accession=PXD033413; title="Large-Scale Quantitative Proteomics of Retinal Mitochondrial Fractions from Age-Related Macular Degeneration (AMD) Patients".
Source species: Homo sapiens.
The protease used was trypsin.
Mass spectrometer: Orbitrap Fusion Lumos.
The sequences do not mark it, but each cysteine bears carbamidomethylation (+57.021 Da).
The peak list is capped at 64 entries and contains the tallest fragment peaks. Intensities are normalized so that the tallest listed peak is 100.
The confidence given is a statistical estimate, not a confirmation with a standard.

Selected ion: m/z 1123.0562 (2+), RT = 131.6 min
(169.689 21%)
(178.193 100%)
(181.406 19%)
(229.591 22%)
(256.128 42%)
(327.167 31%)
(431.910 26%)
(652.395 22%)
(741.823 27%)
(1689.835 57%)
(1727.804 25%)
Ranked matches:
* (+42.01)-AAAAASAPQQLSDEELFSQLR (0.60)
Interpreted peaks:
1689.835,y14
256.128,b3
327.167,b4